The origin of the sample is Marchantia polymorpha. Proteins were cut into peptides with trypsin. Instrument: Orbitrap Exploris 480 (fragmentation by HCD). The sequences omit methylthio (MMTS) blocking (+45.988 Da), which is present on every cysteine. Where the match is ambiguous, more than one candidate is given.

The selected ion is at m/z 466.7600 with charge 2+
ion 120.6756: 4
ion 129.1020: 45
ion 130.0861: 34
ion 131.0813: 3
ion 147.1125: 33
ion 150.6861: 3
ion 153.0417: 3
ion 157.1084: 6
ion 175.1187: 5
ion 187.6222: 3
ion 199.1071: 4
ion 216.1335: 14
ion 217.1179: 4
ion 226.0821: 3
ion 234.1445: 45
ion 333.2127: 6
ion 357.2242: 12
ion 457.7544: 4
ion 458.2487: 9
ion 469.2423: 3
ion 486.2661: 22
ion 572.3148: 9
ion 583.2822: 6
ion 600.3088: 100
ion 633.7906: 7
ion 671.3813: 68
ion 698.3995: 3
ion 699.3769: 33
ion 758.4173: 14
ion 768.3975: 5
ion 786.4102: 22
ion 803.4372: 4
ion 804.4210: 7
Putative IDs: {"RSIENVSK": "high, 99%"}
Modified residues: none
Formula: C38H69N13O14
Calculated monoisotopic mass: 931.5087 Da
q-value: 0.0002
Precursor neutral mass: 931.505 Da
Peak identities: 129.10 y1-H2O; 130.09 y1-NH3; 147.11 y1; 216.13 y2-H2O; 217.12 y2-NH3; 234.14 y2; 333.21 y3; 357.22 b3; 457.75 precursor-H2O++; 458.25 precursor-NH3++; 469.24 b4-NH3; 486.27 b4; 572.31 a5; 583.28 b5-NH3; 600.31 b5; 671.38 a6; 699.38 b6; 758.42 a7; 768.40 b7-H2O; 786.41 b7